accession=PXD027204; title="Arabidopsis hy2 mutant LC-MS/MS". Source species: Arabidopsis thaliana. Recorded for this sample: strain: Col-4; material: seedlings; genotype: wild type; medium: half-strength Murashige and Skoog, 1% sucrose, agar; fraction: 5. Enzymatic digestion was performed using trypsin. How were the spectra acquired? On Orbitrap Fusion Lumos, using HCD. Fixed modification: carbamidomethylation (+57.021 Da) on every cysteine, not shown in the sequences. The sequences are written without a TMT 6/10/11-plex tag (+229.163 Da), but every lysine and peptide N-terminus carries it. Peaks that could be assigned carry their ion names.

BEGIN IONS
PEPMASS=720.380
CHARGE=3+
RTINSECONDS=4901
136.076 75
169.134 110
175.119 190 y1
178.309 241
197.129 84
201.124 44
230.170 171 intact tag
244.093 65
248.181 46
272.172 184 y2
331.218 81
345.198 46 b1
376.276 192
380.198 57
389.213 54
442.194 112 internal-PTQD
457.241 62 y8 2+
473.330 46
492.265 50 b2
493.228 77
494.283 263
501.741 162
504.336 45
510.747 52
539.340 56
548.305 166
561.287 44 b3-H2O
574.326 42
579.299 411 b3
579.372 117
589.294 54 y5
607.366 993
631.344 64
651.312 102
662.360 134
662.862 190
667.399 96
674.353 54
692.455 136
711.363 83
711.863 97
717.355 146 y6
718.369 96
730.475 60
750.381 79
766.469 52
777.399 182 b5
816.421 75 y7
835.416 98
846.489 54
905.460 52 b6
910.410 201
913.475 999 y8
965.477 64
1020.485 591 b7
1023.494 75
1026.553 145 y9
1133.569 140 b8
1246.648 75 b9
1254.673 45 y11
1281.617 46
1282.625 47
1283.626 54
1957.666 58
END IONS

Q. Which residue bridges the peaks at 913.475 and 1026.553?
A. Peak-to-peak difference 113.078; matches leucine or isoleucine (L/I), residue mass 113.084.

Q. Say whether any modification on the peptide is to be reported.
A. No, there is none to report.

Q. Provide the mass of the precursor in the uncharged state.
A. The m/z less the proton mass (1.00728), all multiplied by 3, is 2158.118 Da.

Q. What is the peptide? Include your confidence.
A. DFSPTQDLLPVQSTEPR
Posterior probability: 0.99

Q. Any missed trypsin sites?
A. None.

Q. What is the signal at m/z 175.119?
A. mz=175.119; ion=y1; description=the last residue (R), charge 1+

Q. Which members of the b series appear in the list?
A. b1, b2, b3, b5, b6, b7, b8 and b9.